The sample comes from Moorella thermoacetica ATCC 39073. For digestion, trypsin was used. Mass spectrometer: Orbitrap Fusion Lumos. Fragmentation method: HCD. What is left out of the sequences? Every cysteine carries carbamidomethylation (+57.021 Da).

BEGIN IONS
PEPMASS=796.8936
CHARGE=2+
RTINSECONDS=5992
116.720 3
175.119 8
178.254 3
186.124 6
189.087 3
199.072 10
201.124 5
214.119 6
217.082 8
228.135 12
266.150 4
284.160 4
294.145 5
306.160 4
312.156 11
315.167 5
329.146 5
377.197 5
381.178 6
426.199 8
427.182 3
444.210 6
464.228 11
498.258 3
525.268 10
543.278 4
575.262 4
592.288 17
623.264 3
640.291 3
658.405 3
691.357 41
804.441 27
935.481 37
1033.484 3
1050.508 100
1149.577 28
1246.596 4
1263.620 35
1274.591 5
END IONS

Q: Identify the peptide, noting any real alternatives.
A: {"ESINVDMIVQSAMR": "99%"}

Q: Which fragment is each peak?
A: y_1 at 175.119; NV-CO internal at 186.124; a_2 at 189.087; b_2-H2O at 199.072; SI internal at 201.124; NV internal at 214.119; b_2 at 217.082; IN internal at 228.135; y_2 at 306.160; b_3-H2O at 312.156; SIN internal at 315.167; NVD internal at 329.146; y_3 at 377.197; b_4-H2O at 426.199; b_4-NH3 at 427.182; b_4 at 444.210; y_4 at 464.228; b_5-H2O at 525.268; b_5 at 543.278; y_5-NH3 at 575.262; y_5 at 592.288; b_6-H2O at 640.291; y_6 at 691.357; y_7 at 804.441; y_8 at 935.481; y_9-NH3 at 1033.484; y_9 at 1050.508; y_10 at 1149.577; y_11-NH3 at 1246.596; y_11 at 1263.620